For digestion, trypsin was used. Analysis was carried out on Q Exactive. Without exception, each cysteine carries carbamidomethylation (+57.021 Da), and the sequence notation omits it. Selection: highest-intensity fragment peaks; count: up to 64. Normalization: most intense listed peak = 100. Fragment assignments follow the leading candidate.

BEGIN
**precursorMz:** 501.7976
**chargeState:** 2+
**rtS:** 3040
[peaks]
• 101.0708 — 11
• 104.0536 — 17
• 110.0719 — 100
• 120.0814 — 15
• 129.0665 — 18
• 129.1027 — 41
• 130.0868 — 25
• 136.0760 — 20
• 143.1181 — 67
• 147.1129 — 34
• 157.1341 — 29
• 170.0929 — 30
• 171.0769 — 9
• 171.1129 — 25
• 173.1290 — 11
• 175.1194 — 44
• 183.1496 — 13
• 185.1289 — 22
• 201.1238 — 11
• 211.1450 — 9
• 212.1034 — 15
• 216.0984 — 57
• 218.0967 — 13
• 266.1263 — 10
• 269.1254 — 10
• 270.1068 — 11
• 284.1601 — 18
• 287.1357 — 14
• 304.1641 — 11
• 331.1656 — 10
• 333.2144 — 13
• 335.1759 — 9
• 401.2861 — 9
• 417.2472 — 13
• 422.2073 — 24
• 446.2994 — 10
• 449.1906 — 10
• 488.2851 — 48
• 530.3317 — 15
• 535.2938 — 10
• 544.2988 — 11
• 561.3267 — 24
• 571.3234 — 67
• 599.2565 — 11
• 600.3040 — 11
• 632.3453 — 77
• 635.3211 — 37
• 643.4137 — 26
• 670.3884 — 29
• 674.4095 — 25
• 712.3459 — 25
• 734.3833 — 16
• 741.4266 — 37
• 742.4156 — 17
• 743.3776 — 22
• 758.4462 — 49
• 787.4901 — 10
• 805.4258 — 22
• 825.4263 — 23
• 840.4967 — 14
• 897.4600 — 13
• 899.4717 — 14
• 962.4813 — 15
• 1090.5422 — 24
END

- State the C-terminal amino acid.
  K (lysine).

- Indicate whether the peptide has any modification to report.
  Nope.

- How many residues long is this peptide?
  9 residues long.

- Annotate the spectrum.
  147.1129 y1+ | 333.2144 y3+ | 446.2994 y4+ | 561.3267 y5+ | 674.4095 y6+ | 787.4901 y7+ | 216.0984 b2+ | 129.1027 y1-H2O+ | 130.0868 y1-NH3+ | 544.2988 y5-NH3+

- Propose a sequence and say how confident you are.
  TNILDISVK (confidence 99%)
Probable second peptide in the scan: IAESAGAVAVM(ox)ALER, charge 3, m/z 501.93; its peaks: 175.1194 y1+ | 185.1289 b2+ | 304.1641 y2+ | 417.2472 y3+ | 488.2851 y4+ | 600.3040 b7+ | 635.3211 y5+ | 805.4258 y7+